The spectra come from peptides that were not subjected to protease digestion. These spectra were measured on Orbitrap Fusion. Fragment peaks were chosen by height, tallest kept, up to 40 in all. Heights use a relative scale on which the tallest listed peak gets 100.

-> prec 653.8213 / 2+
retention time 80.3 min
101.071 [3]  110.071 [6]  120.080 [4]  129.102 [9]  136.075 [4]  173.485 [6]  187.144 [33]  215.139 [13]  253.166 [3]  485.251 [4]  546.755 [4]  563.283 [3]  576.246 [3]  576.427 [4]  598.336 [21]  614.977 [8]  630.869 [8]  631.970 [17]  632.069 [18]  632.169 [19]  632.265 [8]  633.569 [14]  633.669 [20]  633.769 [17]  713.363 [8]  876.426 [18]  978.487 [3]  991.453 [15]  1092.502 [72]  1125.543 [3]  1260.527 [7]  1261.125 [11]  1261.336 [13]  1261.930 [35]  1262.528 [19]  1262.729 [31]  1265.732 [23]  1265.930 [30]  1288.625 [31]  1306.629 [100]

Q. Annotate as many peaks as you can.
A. F immonium 120.080 | Y immonium 136.075 | a2 187.144 | b2 215.139 | y3 485.251 | y8 2+ 546.755 | b9 2+ 563.283 | y4 598.336 | y5 713.363 | y6 876.426 | b8 978.487 | y7 991.453 | y8 1092.502 | p 1306.629

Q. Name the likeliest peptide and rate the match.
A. TLTDYDIRFY (99%)

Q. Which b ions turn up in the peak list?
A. b2, b8 and b9.

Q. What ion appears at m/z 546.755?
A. The signal at m/z 546.755 is annotated y8 2+: the last 8 residues (TDYDIRFY), charge 2+.